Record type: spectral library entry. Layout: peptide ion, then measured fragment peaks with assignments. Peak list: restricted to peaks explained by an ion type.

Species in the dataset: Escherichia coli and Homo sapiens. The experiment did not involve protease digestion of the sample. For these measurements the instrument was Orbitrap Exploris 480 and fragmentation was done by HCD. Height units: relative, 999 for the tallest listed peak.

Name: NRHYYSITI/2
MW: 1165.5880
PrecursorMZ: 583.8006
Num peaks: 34
110.071 254 H immonium
132.102 249 y1
136.076 606 Y immonium
173.129 161 int SI-CO
201.124 74 int SI
215.139 249 y2-H2O
233.150 999 y2
251.103 49 int YS
254.124 58 b2-NH3
271.152 121 b2
284.160 58 int SIT-H2O
286.140 155 b4 2+
302.171 66 int SIT
367.672 308 b5 2+
402.183 919 b6-H2O 2+
408.211 275 b3
411.189 829 b6 2+
458.724 151 b7-H2O 2+
467.731 84 b7 2+
509.249 246 b8-H2O 2+
518.253 86 b8 2+
543.279 78 a4
571.274 417 b4
574.791 44 precursor-H2O 2+
706.342 165 a5
734.337 402 b5
793.376 155 a6
803.359 637 b6-H2O
821.370 932 b6
906.459 842 a7
934.454 597 b7
1007.501 62 a8
1017.492 114 b8-H2O
1035.502 107 b8
Estimated confidence: 99%

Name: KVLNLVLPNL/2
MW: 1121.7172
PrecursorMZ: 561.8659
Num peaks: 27
132.102 172 y1
184.108 90 int PN-CO
211.144 50 b2-NH3
212.103 626 int PN
213.160 37 int VL
228.135 120 y2-H2O
229.118 124 y2-NH3
246.145 229 y2
313.260 49 a3
325.187 66 y3-H2O
326.171 441 y3-NH3
334.228 36 b6 2+
341.257 45 b3
343.198 999 y3
438.271 73 b4-NH3
440.285 207 int VLNL
455.298 43 b4
456.282 178 y4
540.388 64 a5
551.359 104 b5-NH3
568.384 280 b5
639.456 112 a6
650.427 138 b6-NH3
667.452 509 b6
752.542 215 a7
780.535 998 b7
991.636 113 b9
Estimated confidence: 99%

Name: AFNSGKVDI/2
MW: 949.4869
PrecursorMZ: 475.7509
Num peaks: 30
120.081 671 F immonium
132.102 79 y1
174.087 24 int NS-CO
186.124 126 int GK
191.118 999 a2
202.082 67 int NS
215.101 15 int VD
219.113 239 b2
247.130 50 y2
255.145 14 int SGK-H2O
259.103 27 int NSG
262.118 49 int FN
273.156 76 int SGK
285.192 24 int GKV
333.156 35 b3
357.693 17 y7-H2O 2+
372.225 87 int SGKV
387.199 93 int NSGK
431.720 21 y8-NH3 2+
531.315 128 y5
600.336 28 y6-H2O
618.346 184 y6
704.376 26 b7
714.379 57 y7-H2O
715.365 142 y7-NH3
732.388 359 y7
802.374 18 b8-NH3
819.404 57 b8
862.432 27 y8-NH3
879.461 23 y8
Estimated confidence: 99%